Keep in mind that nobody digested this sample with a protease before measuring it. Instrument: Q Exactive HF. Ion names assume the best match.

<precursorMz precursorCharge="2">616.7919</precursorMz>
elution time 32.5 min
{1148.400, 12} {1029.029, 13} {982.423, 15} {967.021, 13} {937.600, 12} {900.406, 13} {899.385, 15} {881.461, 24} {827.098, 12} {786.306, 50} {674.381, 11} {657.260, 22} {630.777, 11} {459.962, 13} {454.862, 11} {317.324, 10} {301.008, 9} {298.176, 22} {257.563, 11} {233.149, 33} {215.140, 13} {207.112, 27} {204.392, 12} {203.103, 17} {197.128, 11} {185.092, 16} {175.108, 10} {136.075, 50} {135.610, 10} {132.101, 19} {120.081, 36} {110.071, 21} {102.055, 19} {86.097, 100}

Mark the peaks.
ion	m/z
y1+	132.10
y2+	233.15
b5+	657.26
b6+	786.31
b7+	899.39
y2-H2O+	215.14
b8-H2O+	982.42
internal TT-CO	175.11
internal TT-H2O	185.09
internal TT	203.10
imm L/I	86.10
imm E	102.06
imm H	110.07
imm F	120.08

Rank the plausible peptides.
1. HEENFEITTL: confident

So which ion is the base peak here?
The ion observed at m/z 86.097 is imm L/I. It represents the immonium ion of leucine or isoleucine.

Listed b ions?
b5, b6 and b7.